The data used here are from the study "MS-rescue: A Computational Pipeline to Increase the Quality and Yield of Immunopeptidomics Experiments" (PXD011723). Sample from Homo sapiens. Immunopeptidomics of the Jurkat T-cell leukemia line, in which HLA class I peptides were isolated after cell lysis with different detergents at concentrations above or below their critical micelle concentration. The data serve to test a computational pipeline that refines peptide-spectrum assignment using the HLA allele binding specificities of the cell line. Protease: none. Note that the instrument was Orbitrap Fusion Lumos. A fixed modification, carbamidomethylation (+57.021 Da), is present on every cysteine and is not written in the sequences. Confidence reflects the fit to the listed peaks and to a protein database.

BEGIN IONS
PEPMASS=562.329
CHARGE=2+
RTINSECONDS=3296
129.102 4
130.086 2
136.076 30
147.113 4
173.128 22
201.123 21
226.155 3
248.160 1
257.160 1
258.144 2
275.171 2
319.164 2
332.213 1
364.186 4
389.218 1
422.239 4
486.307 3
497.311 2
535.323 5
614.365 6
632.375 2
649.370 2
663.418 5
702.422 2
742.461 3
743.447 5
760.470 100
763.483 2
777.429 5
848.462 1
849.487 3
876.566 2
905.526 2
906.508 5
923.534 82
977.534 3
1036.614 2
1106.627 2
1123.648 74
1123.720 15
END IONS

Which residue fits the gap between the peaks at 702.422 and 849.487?
The residue matching the gap of 147.065 is phenylalanine (F), residue mass 147.068.

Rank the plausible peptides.
* SLYPKLFQK (confidence 99%)

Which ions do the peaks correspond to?
129.102: y1-H2O; 130.086: y1-NH3; 136.076: imm Y; 147.113: y1; 173.128: a2; 201.123: b2; 226.155: internal PK; 257.160: y2-H2O; 258.144: y2-NH3; 275.171: y2; 332.213: y5++; 364.186: b3; 389.218: internal YPK; 422.239: y3; 486.307: internal PKLF; 535.323: y4; 614.365: internal PKLFQ; 663.418: y5; 702.422: b6; 743.447: y6-NH3; 760.470: y6; 849.487: b7; 906.508: y7-NH3; 923.534: y7; 1036.614: y8; 1123.648: precursor

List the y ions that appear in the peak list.
y1, y2, y3, y4, y5, y6, y7 and y8.

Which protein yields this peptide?
RNA polymerase II-associated protein 3 (RPAP3, Q9H6T3), residues 576 to 584.

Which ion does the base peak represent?
That's y6 at m/z 760.470, in other words the last 6 residues (PKLFQK), charge 1+.